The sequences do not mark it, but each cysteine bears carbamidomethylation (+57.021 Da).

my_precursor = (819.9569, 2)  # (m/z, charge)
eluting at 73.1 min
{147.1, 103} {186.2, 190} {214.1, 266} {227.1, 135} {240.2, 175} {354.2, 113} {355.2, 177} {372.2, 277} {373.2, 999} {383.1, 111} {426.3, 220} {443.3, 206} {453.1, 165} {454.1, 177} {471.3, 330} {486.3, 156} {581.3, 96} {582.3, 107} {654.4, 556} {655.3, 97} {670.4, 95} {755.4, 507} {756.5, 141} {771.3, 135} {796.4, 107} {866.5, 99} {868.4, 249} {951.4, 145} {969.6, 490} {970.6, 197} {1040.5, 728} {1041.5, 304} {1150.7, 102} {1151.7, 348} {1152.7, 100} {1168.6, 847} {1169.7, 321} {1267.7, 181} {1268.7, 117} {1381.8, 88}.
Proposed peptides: {"ASVNVQATITPALPEK": 0.99}
PTMs: none
Chemical formula: C72H123N19O24
Intensity explained: 84%
Bond coverage: 11 of 15
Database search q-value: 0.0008
Termini: one end was not made by the enzyme
Order not shown by the fragments: A1-V3, P11-A12, P14-E15
Ions assigned: y1 = 147.1; b3-H2O = 240.2; b4-H2O = 354.2; b4-NH3 or y3-H2O = 355.2; b4 = 372.2; y3 = 373.2; a5 = 443.3; b5-H2O = 453.1; b5-NH3 = 454.1; b5 = 471.3; y4 = 486.3; b6-H2O = 581.3; b6-NH3 = 582.3; y6 = 654.4; y6 M+1 = 655.3; b7 = 670.4; y7 = 755.4; y7 M+1 = 756.5; b8 = 771.3; b9-H2O = 866.5; y8 = 868.4; y9 = 969.6; y9 M+1 = 970.6; y10 = 1040.5; y10 M+1 = 1041.5; y11-H2O = 1150.7; y11 = 1168.6; y11 M+1 = 1169.7; y12 = 1267.7; y12 M+1 = 1268.7; y13 = 1381.8

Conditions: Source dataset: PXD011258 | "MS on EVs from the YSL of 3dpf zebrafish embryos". Species sampled: Danio rerio. Sample details: material: extracellular vesicles. Cleavage enzyme: trypsin. Setup: LTQ Orbitrap, HCD. Fragment tolerance: 0.5 m/z.